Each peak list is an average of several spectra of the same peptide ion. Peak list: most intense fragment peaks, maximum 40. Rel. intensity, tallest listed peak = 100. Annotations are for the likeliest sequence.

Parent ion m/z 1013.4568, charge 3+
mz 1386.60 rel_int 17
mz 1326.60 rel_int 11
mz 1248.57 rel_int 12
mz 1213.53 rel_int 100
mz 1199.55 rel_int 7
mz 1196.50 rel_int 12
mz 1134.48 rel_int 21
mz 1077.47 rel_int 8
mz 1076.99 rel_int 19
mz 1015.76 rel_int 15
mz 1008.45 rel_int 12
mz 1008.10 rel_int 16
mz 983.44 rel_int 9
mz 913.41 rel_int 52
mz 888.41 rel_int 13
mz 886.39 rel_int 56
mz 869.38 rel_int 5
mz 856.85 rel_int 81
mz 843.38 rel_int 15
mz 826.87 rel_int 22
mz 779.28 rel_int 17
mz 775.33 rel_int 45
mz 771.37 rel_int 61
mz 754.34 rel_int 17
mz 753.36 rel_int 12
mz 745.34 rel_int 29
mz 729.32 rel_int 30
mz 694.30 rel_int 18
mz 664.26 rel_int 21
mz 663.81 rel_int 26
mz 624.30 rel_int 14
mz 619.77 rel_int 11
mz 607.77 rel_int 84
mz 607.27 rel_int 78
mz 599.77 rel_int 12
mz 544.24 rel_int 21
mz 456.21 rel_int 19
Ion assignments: 544.24 [y4]; 729.32 [y6 +NA]; 1213.53 [y10]; 607.27 [y10²⁺]; 1326.60 [y11 +L]; 663.81 [y11²⁺]; 745.34 [y12²⁺ +Y]; 826.87 [y13²⁺ +Y]; 1134.48 [y19²⁺]; 456.21 [b4]; 624.30 [b6 +PA]; 771.37 [b7 +F]; 886.39 [b8 +D]; 983.44 [b9 +P]; 1386.60 [b13]; 1196.50 [y10-NH3]; 753.36 [b7-H2O]; 754.34 [b7-NH3]; 869.38 [b8-NH3]; 664.26 [int PNTGMY]; 607.77 [y10²⁺ 13C]
Candidates:
1) QQQAPAFDPNTGMYYLPMQQNAHQPY (confidence 0.90)
Elemental formula: C135H192N36O41S2
Bonds covered: 11 of 25
Stretches of unproven order: Q1-A4, P5-A6, N10-M13, P17-Q20, N21-A22, H23-Y26

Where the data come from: Taxonomy: Zea mays. These are CID spectra.